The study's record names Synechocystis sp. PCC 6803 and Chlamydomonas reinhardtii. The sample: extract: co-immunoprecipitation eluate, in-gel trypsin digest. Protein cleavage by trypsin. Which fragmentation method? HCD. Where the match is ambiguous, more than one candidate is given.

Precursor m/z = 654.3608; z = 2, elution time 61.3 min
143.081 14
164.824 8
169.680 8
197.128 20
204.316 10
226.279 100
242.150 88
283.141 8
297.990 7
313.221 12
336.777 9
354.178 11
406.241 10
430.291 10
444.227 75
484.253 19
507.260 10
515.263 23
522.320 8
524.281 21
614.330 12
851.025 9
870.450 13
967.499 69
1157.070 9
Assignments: 444.227 [y(4)] | 515.263 [y(5)] | 614.330 [y(6)] | 870.450 [y(9)] | 967.499 [y(10)] | 484.253 [y(10)++] | 143.081 [b(2)] | 242.150 [b(3)] | 197.128 [internal-VP] | 283.141 [internal-PGQ] | 354.178 [internal-PGQA] | 524.281 [internal-PGQAVA]
Match: AAVVPGQAVAPPCK
ID confidence: almost certain
Modifications: none | Chemical formula: C58H98N16O16S | Monoisotopic mass: 1306.7067 Da | Mass error: +0.2 ppm | Species: Chlamydomonas reinhardtii | Neutral mass: 1306.707 Da